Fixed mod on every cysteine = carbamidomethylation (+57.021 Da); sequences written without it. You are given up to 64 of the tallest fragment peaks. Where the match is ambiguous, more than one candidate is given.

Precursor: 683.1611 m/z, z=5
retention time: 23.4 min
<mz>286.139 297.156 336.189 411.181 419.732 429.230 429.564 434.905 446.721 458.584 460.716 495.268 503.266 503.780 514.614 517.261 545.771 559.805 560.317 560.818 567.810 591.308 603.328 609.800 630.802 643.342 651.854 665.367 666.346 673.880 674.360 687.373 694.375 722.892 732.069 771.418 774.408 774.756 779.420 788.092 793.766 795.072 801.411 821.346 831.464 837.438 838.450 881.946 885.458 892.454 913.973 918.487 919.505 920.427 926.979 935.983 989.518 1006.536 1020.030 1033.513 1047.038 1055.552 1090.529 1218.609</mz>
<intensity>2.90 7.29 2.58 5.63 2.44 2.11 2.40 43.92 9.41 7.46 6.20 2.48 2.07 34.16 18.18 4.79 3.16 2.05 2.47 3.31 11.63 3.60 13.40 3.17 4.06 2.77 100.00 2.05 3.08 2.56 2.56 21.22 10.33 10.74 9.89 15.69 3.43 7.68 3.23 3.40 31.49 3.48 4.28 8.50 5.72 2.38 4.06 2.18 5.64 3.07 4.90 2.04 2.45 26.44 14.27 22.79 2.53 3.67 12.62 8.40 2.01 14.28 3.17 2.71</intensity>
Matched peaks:
y8 2+	419.732
y10 2+	503.780
y10 3+	336.189
y11 2+	567.810
y12 2+	603.328
y13 2+	651.854
y13 3+	434.905
y14 2+	687.373
y14 3+	458.584
y15 2+	722.892
y16 2+	771.418
y16 3+	514.614
y21 3+	694.375
y22 3+	732.069
y23 3+	774.756
y24 3+	793.766
y25 3+	831.464
b3	591.308
b5 2+	411.181
b6	920.427
b6 2+	460.716
b7	1033.513
b7 2+	517.261
b8	1090.529
b8 2+	545.771
b9 2+	609.800
b10 2+	666.346
b12 2+	801.411
b14 2+	885.458
b15 2+	935.983
b17 2+	1020.030
b18 2+	1055.552
y10-NH3	989.518
y10-NH3 2+	495.268
y13-NH3 2+	643.342
b15-H2O 2+	926.979
b18-NH3 2+	1047.038
int PAQ	297.156
Peptide matches: {"VHK(+226.08)DDVLGQLNRPATPAAPAQPAGPRPNAAR": "very likely"}
Molecular formula: C147H239N49O43S | Precursor mass error: -1.5 ppm | Matched intensity: 85% | Bonds covered: 17 of 30 | Protein match: Dihydrolipoyllysine-residue succinyltransferase component of 2-oxoglutarate dehydrogenase complex (sucB, Q1CZK2) | Position in protein: 138-168 | Protein's organism: Myxococcus xanthus | Precursor neutral mass: 3410.769 Da | Stretches of unproven order: V1-K3, N11-R12, P13-A14, P22-A23, G24-R31

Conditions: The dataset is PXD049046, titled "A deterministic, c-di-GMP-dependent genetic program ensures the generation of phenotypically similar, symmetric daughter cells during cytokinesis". Derived from Myxococcus xanthus. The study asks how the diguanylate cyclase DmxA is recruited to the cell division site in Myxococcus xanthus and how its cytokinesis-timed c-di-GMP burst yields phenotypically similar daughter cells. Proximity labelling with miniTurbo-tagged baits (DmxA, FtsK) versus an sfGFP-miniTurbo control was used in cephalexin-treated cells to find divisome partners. Conditions of this sample: material: cells; treatment: biotin 100 µM and cephalexin 35 µg/ml; time: 4 h; medium: 1% CTT liquid medium; extract: streptavidin enrichment of biotinylated proteins, on-bead tryptic digest. Proteolysis: trypsin. Spectra from Orbitrap Exploris 480, fragmentation method HCD.